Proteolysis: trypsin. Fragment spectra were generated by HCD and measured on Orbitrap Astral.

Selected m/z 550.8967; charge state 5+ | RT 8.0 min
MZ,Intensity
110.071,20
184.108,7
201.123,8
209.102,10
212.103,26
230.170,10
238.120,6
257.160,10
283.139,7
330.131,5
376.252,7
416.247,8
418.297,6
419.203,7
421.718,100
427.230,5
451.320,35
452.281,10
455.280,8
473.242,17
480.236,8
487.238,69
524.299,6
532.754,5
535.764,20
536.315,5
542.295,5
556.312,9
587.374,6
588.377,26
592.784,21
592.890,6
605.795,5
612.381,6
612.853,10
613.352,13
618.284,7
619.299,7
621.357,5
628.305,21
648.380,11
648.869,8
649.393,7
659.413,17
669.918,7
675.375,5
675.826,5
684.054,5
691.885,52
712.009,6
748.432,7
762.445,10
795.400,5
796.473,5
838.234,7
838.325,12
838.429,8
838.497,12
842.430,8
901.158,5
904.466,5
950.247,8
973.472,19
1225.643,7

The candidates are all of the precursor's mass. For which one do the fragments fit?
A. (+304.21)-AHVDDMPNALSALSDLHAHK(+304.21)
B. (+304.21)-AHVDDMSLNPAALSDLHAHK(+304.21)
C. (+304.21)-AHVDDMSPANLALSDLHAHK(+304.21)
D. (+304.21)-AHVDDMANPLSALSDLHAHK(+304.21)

(+304.21)-AHVDDMPNALSALSDLHAHK(+304.21) (A). Match counts for b and y ions: 20 for A, 15 for B, 15 for C and 18 for D.

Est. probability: 0.99
Peaks accounted for: 110.071 immonium H | 184.108 internal PN-CO | 201.123 internal LS | 209.102 internal HA | 212.103 internal PN | 257.160 b2^2 | 283.139 internal PNA | 330.131 internal VDD | 376.252 b1 | 421.718 b5^2 | 451.320 y1 | 455.280 y5^2 | 487.238 b6^2 | 535.764 b7^2 | 556.312 y7^2 | 588.377 y2 | 592.784 b8^2 | 612.381 b3 | 612.853 y8^2 | 613.352 y8^2 13C | 619.299 b9-H2O^2 | 628.305 b9^2 | 648.380 y9^2 | 659.413 y3 | 691.885 y10^2 | 748.432 y11^2 | 796.473 y4 | 842.430 b5 | 973.472 b6